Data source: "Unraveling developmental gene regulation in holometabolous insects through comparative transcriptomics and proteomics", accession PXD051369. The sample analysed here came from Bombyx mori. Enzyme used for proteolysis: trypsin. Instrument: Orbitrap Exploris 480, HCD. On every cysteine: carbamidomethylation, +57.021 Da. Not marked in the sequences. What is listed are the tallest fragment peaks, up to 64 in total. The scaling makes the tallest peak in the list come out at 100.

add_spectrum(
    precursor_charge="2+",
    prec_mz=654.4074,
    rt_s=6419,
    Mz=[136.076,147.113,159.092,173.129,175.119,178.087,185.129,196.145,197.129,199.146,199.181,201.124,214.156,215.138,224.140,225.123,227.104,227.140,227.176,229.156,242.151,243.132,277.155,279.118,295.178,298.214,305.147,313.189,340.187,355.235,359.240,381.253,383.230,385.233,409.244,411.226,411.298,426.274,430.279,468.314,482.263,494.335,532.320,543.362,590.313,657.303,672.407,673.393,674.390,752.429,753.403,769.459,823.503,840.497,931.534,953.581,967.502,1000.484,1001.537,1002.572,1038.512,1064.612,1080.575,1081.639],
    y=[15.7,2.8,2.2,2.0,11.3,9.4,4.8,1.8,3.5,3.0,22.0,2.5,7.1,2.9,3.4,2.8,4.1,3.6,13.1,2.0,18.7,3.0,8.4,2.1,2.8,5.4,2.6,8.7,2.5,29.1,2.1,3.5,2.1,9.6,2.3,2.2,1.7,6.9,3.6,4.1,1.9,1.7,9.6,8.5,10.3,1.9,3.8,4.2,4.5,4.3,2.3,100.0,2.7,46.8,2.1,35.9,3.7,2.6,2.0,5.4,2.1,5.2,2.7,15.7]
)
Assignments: 175.12 (y1); 185.13 (internal LA); 199.18 (a2); 214.16 (internal LQ-CO); 215.14 (internal EL-CO); 225.12 (internal EL-H2O); 227.10 (internal PE); 227.18 (b2); 242.15 (internal LQ); 243.13 (internal EL); 313.19 (internal QLA); 340.19 (internal PEL); 355.24 (b3); 359.24 (y3); 385.23 (y7++); 411.23 (internal LAPE); 426.27 (internal LQLA); 430.28 (y4); 482.26 (internal PELAA); 532.32 (y10-H2O++); 543.36 (y5); 672.41 (y6); 752.43 (y7-NH3); 769.46 (y7); 840.50 (y8); 953.58 (y9); 1064.61 (y10-NH3); 1081.64 (y10)
Suggested sequence: LLQLAPELAALR 99%
Mods: none | Elemental formula: C60H106N16O16 | Calculated monoisotopic mass: 1306.7973 Da | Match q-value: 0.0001 | Stretches of unproven order: A10-L11